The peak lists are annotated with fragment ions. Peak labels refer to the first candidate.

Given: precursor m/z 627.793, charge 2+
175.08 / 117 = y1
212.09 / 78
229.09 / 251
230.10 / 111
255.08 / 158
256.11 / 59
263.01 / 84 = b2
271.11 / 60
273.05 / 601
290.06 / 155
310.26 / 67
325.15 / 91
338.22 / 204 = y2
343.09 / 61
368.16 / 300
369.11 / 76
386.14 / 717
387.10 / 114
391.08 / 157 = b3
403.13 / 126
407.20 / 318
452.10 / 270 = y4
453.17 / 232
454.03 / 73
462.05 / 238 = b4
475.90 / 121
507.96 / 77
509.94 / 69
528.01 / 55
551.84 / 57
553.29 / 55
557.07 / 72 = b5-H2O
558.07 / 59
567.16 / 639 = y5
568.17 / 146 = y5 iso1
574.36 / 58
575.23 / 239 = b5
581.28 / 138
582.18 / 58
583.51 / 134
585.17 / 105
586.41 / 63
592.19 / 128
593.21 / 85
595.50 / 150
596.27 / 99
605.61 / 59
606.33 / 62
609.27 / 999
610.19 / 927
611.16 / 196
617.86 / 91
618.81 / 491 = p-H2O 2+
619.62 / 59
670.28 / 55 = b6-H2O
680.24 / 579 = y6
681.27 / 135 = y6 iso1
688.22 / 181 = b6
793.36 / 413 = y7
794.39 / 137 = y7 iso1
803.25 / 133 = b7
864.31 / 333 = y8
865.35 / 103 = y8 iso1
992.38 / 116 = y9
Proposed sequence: M[+15.9949]DQALLDGGYR
Est. probability: 0.99
Modified residues: oxidation on M1
Calculated monoisotopic mass: 1253.5710 Da
Protein's organism: Escherichia coli
Order not shown by the fragments: M1-D2

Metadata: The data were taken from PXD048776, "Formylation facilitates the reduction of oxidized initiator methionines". The material is from Escherichia coli. Conditions of this sample: method: C18 nanoLC, Orbitrap Fusion Lumos, positive mode, DDA CID. The peptides come from proteins digested with trypsin. These are CID spectra. Fragment tolerance: 0.5 m/z.